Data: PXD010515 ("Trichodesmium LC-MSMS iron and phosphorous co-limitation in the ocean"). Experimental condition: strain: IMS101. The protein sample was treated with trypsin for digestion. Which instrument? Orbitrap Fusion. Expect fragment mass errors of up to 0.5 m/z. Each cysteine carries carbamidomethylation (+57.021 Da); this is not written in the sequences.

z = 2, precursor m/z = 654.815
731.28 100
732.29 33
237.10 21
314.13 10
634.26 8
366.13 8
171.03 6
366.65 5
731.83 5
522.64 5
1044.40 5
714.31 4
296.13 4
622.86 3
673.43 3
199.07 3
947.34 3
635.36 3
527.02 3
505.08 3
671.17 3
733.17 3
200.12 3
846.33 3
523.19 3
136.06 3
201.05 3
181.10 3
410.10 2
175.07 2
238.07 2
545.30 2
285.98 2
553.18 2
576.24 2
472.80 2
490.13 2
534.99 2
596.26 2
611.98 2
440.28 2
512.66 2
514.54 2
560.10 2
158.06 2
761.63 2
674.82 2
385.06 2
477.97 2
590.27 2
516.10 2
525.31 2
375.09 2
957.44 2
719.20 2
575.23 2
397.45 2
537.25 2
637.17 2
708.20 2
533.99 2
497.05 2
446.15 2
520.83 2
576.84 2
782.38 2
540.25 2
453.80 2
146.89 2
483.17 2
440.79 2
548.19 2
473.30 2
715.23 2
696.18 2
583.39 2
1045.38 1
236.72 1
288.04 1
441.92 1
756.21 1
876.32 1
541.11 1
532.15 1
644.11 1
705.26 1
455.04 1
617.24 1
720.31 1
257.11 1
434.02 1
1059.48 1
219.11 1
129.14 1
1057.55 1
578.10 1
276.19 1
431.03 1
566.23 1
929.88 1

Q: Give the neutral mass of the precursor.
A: It is 1307.615 Da, since (m/z − 1.00728) × 2 gives that value.

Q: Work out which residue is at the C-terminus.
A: R (arginine).

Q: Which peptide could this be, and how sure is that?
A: TYPTDPPNTFR
Confidence: 99%

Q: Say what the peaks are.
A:
- 175.07: y(1)+
- 634.26: y(5)+
- 731.28: y(6)+
- 366.13: y(6)++
- 846.33: y(7)+
- 947.34: y(8)+
- 1044.40: y(9)+
- 522.64: y(9)++
- 714.31: y(6)-NH3+
- 237.10: a(2)+
- 136.06: immonium Y
- 635.36: y(5)+ isotope
- 715.23: y(6)-NH3+ isotope
- 1045.38: y(9)+ isotope

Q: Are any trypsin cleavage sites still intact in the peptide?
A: None present.

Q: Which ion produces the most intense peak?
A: m/z 731.28, ion y(6)+, the last 6 residues (PPNTFR), charge 1+.

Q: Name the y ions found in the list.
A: y1, y5, y6, y7, y8 and y9.